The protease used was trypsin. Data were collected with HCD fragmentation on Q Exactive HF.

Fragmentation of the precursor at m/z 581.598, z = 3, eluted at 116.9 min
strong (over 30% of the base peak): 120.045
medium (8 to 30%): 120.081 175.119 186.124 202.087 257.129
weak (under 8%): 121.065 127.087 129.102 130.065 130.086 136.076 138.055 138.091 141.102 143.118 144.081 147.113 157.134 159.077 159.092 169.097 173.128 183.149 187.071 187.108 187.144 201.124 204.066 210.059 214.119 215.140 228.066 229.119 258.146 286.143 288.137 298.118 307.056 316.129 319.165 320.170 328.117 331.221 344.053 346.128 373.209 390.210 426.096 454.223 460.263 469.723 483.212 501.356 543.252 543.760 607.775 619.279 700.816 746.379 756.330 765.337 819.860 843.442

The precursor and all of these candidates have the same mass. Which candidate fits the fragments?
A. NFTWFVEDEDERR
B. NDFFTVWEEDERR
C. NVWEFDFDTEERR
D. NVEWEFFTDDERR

NVEWEFFTDDERR, choice D. Count the b and y ions that match: 3 for A, 3 for B, 6 for C and 9 for D.

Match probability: 99%
Ion assignments:
y1	175.119
y2	331.221
y3	460.263
y7++	469.723
y8++	543.252
y9++	607.775
y10++	700.816
y11++	765.337
b2	214.119
y11-H2O++	756.330
a2	186.124
imm. F	120.081
imm. W	159.092